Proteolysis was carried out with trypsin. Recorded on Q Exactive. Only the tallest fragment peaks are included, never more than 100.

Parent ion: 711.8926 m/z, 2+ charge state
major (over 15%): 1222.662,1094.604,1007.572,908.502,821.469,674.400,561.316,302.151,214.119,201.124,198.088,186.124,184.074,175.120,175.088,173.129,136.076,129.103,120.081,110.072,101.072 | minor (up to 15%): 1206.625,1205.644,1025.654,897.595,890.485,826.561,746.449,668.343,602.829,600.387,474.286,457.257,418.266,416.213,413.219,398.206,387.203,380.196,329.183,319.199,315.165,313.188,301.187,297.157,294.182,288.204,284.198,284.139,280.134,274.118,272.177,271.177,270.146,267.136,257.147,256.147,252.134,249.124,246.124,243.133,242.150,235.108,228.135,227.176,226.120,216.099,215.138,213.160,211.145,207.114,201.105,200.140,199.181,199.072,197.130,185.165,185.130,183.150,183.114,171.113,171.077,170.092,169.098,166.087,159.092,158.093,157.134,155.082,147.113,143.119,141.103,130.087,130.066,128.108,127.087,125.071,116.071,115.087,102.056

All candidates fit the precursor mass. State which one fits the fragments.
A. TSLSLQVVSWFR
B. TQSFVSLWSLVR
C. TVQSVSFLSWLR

Choice C (TVQSVSFLSWLR).

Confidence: 0.99
Peak identities: 101.07: Imm-Q, 120.08: Imm-F, 158.09: y1-NH3, 159.09: Imm-W, 173.13: a2, 175.12: y1, 183.11: b2-H2O, 198.09: internal QS-H2O, 200.14: internal VQ-CO, 201.12: b2, 207.11: internal SF-CO, 216.10: internal QS, 228.14: internal VQ, 235.11: internal SF, 246.12: internal SW-CO, 271.18: y2-NH3, 274.12: internal SW, 288.20: y2, 297.16: internal VQS-H2O, 301.19: a3, 315.17: internal VQS, 329.18: b3, 387.20: internal LSW, 398.21: b4-H2O, 416.21: b4, 457.26: y3-NH3, 474.29: y3, 561.32: y4, 602.83: y10-H2O²⁺, 674.40: y5, 821.47: y6, 890.49: y7-H2O, 908.50: y7, 1007.57: y8, 1094.60: y9, 1205.64: y10-NH3, 1222.66: y10